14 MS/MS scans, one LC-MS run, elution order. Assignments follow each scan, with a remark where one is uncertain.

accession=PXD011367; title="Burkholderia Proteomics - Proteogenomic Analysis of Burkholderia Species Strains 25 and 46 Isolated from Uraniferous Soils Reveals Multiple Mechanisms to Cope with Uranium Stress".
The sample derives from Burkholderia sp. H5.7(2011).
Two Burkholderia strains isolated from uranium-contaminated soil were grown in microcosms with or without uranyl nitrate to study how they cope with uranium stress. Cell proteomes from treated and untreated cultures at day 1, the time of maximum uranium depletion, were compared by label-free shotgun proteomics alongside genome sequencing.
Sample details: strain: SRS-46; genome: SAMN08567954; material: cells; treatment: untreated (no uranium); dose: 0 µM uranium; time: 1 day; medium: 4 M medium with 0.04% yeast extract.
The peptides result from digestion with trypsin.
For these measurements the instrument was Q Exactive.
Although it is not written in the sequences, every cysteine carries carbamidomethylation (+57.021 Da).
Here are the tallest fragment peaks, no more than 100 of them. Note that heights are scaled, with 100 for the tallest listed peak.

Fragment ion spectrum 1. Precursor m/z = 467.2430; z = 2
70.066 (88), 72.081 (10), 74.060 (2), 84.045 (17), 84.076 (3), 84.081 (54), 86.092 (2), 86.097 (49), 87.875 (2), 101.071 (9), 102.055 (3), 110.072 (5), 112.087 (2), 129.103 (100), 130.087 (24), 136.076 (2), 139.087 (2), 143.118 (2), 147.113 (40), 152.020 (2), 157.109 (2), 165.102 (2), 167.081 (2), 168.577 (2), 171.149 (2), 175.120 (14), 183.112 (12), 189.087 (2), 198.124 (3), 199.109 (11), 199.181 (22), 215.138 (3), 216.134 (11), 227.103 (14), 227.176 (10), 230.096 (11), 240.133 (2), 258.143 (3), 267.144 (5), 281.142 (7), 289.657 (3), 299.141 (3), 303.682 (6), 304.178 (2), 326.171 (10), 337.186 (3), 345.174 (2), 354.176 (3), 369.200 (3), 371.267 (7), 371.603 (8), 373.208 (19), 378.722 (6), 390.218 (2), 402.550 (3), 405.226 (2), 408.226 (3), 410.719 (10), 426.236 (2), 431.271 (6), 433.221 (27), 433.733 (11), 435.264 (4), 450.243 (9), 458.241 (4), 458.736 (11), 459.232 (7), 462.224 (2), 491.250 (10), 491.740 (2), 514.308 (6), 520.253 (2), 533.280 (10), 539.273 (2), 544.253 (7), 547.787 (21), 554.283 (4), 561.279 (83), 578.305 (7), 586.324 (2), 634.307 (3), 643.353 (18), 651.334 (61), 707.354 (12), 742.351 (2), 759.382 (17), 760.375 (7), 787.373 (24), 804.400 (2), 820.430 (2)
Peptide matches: not identified

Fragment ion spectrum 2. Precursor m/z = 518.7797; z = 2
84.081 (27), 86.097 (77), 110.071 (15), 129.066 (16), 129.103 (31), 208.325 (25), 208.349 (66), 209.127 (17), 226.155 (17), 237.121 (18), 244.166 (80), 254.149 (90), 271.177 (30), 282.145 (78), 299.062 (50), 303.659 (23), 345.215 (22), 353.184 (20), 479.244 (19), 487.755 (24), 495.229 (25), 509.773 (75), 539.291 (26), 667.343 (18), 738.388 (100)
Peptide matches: unknown

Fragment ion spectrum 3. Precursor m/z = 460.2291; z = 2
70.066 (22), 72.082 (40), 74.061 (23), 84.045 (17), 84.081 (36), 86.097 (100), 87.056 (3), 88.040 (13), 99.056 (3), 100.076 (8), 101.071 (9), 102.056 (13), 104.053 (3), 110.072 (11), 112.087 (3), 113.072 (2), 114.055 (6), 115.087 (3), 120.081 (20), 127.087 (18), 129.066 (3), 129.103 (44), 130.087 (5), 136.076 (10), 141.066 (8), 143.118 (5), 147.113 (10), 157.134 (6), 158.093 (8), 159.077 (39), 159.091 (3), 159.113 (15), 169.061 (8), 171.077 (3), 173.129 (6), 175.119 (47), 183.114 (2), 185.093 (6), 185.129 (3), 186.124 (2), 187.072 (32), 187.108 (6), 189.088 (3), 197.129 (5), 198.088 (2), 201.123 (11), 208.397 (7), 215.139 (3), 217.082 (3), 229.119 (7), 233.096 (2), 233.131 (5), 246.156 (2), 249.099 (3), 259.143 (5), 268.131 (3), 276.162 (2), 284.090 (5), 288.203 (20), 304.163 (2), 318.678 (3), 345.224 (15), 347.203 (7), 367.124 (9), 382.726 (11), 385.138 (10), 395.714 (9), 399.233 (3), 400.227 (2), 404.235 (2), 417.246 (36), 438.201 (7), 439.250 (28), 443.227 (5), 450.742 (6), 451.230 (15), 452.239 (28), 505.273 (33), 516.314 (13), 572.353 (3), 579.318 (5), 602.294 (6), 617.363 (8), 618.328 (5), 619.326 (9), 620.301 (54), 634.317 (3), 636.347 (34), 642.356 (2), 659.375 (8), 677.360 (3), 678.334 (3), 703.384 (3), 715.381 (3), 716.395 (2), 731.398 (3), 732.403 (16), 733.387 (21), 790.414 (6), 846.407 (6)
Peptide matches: {"DALDSAATR": 0.90}
Fragment annotation:
  175.119 y1+
  347.203 y3+
  505.273 y5+
  620.301 y6+
  733.387 y7+
  187.072 b2+
  158.093 y1-NH3+
  259.143 y2-NH3+
  400.227 y4-H2O+
  602.294 y6-H2O+
  715.381 y7-H2O+
  169.061 b2-H2O+
  88.040 a1+
  159.077 a2+
  74.061 immonium T
  86.097 immonium L/I
  112.087 immonium R-NH3

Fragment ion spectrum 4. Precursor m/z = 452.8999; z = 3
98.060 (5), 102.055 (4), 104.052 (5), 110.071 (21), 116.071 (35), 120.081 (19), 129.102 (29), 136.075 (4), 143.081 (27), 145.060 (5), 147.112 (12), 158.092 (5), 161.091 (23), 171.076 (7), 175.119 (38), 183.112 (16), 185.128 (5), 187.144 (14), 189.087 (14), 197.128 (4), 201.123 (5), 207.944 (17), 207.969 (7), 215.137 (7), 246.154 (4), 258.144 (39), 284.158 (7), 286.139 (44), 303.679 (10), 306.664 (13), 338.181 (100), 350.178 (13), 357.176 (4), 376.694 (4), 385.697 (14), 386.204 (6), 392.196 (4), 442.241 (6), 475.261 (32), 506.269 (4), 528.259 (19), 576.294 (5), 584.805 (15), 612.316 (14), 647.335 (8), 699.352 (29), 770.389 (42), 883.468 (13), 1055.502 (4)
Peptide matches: unidentified

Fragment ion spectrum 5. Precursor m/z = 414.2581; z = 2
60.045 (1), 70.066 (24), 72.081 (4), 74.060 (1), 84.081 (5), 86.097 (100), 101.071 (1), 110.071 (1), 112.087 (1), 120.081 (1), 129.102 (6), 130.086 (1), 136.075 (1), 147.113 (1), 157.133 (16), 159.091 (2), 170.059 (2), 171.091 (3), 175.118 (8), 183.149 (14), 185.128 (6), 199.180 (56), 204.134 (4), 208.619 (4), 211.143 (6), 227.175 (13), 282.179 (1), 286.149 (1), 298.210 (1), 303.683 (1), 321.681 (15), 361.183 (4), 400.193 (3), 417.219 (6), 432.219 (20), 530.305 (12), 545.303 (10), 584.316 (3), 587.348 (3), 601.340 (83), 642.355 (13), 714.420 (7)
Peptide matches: {"LIALNQR": 0.85}
Fragment annotation:
  175.118 y1+
  417.219 y3+
  530.305 y4+
  601.340 y5+
  714.420 y6+
  227.175 b2+
  298.210 b3+
  286.149 y2-NH3+
  400.193 y3-NH3+
  584.316 y5-NH3+
  199.180 a2+
  157.133 internal-IA-CO
  185.128 internal-IA
  86.097 immonium L/I
  101.071 immonium Q
  112.087 immonium R-NH3

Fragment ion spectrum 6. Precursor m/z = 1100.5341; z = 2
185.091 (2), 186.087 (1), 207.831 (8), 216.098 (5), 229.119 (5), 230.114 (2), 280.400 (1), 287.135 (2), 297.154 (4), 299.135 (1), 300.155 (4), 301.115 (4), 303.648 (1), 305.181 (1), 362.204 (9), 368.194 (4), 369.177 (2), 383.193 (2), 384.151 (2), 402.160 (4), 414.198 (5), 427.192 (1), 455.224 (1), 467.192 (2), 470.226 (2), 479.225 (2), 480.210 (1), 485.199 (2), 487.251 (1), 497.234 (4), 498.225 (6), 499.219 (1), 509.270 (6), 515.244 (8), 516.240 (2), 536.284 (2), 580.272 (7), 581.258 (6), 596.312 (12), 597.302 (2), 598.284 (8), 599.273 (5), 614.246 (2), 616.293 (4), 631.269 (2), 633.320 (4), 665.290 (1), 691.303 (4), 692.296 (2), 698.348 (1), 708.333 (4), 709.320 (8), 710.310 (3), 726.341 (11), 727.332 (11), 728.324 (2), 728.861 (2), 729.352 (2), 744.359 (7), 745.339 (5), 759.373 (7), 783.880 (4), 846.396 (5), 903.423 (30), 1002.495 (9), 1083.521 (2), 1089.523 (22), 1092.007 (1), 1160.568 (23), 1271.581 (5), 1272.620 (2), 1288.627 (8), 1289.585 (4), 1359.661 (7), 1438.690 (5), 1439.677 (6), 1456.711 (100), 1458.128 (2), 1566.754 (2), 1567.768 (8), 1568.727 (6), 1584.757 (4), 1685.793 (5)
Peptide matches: none found

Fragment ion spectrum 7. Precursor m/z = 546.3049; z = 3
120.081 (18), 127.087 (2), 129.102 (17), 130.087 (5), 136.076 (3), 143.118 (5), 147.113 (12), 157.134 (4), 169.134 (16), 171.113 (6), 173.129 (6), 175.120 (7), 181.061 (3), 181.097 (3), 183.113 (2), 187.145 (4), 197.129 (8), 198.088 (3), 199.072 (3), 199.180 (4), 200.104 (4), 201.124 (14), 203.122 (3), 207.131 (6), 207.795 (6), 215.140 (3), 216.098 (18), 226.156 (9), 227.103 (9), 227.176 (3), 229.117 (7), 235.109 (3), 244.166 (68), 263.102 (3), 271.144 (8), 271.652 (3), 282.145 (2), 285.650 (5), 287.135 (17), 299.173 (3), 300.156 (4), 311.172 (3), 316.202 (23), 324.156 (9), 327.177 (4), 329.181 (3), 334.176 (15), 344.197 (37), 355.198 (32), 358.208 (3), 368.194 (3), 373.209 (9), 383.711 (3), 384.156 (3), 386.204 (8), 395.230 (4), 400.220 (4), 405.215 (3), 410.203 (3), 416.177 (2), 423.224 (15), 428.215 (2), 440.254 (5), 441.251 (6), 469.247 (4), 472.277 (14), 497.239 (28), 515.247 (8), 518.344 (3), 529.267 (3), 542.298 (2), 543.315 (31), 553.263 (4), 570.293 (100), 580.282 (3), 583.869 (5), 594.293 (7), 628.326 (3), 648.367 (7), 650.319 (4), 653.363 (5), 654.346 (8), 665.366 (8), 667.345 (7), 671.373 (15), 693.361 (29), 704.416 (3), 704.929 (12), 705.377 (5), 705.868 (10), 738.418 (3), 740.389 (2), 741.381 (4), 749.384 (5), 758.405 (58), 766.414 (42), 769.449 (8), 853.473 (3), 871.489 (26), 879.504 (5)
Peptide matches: none found

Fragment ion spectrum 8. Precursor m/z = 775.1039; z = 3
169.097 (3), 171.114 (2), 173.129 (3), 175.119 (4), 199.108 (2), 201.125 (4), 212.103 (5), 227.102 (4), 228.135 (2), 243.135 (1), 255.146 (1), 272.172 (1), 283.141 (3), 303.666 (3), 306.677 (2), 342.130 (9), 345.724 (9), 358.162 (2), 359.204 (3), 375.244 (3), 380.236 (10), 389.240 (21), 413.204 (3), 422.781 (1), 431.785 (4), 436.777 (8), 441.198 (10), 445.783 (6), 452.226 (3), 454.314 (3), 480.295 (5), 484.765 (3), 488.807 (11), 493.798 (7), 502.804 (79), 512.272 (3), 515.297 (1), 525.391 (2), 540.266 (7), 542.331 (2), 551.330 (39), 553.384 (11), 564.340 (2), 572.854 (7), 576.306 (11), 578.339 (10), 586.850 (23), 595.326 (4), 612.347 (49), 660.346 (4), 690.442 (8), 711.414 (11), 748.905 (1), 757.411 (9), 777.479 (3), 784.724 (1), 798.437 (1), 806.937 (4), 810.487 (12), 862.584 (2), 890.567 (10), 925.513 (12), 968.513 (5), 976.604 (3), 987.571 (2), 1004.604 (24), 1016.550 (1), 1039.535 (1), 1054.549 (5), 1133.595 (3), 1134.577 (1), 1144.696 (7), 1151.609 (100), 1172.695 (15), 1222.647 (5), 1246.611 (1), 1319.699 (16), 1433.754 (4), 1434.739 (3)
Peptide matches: no peptide assigned

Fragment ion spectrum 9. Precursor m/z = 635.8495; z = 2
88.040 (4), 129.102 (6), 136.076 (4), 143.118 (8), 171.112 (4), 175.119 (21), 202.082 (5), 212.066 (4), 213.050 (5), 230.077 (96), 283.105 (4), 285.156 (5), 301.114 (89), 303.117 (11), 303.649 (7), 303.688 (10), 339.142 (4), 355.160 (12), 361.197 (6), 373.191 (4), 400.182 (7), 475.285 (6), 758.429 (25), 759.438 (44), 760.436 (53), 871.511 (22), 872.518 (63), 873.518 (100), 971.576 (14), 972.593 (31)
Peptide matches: unassigned

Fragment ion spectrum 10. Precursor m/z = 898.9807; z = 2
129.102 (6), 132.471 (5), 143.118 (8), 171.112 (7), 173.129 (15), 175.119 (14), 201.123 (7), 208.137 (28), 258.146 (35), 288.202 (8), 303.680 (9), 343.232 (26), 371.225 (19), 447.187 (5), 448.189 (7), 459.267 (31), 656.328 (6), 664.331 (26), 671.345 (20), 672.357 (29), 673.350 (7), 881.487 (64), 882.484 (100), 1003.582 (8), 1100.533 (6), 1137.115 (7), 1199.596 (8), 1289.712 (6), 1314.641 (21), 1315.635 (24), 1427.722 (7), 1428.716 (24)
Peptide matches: none found

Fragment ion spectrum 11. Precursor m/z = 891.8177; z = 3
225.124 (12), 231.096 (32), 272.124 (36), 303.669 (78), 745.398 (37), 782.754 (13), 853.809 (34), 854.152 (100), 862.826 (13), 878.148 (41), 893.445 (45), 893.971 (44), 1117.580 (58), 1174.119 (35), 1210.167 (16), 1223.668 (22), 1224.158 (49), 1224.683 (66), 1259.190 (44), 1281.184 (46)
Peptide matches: not identified

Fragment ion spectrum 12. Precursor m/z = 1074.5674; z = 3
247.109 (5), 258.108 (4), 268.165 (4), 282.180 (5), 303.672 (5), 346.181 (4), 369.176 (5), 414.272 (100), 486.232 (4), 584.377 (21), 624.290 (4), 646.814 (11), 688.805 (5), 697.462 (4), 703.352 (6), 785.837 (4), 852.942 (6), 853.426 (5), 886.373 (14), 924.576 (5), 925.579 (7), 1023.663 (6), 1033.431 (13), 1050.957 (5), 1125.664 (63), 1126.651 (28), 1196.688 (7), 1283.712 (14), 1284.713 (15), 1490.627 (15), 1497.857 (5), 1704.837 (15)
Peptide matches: unidentified

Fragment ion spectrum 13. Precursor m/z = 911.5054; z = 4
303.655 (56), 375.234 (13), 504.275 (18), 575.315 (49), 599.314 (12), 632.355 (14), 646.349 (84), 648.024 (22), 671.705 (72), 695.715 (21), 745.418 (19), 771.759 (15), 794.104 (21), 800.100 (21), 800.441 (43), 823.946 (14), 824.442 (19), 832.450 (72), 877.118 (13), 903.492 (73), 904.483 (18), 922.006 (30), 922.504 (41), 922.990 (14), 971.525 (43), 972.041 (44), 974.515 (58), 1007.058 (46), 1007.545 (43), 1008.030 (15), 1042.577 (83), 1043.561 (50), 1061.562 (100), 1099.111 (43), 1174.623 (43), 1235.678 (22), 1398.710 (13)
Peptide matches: unknown

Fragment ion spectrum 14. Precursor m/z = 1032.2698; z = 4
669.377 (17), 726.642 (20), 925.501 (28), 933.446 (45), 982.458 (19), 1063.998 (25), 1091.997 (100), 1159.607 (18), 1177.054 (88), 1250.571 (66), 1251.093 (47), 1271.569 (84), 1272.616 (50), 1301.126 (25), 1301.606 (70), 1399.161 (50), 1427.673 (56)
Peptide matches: not identified